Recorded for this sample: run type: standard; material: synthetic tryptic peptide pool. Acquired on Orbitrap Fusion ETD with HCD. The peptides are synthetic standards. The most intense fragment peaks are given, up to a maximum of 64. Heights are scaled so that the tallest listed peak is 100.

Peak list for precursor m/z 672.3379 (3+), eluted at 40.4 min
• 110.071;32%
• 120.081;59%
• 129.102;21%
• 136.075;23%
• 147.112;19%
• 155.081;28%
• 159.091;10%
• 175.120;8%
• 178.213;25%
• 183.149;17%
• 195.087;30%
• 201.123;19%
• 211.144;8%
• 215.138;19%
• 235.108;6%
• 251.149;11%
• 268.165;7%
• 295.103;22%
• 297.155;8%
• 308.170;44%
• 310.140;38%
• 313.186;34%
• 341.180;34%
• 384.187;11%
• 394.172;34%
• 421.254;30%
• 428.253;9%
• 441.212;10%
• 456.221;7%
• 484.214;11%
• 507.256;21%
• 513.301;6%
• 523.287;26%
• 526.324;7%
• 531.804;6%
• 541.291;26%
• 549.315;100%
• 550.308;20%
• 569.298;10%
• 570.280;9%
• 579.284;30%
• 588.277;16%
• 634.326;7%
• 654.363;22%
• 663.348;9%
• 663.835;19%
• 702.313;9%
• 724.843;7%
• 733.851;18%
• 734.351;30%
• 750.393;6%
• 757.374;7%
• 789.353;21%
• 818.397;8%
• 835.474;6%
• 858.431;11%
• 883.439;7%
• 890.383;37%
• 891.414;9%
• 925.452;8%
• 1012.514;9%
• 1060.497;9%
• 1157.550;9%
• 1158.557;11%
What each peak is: 110.071 is immonium H | 120.081 is immonium F | 155.081 is internal PG | 195.087 is b2 | 215.138 is internal LT | 251.149 is internal HL | 268.165 is internal PGL | 308.170 is b3 | 310.140 is internal PPD | 384.187 is y3 | 421.254 is b4 | 441.212 is y4 | 549.315 is b5 | 570.280 is y5-H2O | 579.284 is y11++ | 588.277 is y5 | 702.313 is y6 | 724.843 is y14-H2O++ | 733.851 is y14++ | 734.351 is y14++ isotope | 789.353 is y7 | 858.431 is b8 | 890.383 is y8 | 1012.514 is b10 | 1060.497 is y10 | 1157.550 is y11 | 1158.557 is y11 isotope
Best hit: GHLLQPPDPGLTSNFGHLD
ID confidence: 99%
Alternative assignments: nothing close
Modifications: none | Monoisotopic mass: 2013.9908 Da | Mass error: +0.5 ppm | Share of listed intensity explained: 54% | Neutral mass: 2013.992 Da | Cleavage: one end was not made by the enzyme